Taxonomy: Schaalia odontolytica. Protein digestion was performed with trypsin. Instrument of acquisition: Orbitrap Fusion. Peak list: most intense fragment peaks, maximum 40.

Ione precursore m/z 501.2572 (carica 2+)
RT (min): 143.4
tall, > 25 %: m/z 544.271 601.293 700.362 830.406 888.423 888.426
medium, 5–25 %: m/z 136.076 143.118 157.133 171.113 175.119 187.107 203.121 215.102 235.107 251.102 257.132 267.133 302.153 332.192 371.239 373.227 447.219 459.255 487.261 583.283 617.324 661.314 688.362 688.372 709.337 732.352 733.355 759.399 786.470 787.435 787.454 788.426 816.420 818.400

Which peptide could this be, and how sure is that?
IGMVGPN[Deamidated]GAGK
Conf.: 0.98

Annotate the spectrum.
601.293 -> y7, 700.362 -> y8, 888.423 -> y10, 544.271 -> y6, 447.219 -> y5, 302.153 -> b3, 332.192 -> y4, 709.337 -> b8-H2O, 171.113 -> b2, 187.107 -> y2-NH3, 143.118 -> a2

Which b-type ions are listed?
b2 and b3.

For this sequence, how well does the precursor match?
Against the calculated m/z of 501.2579, the error is -1.3 ppm.

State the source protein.
Energy-dependent translational throttle protein EttA (ettA, A0A6N2TA09), residues 34 to 44.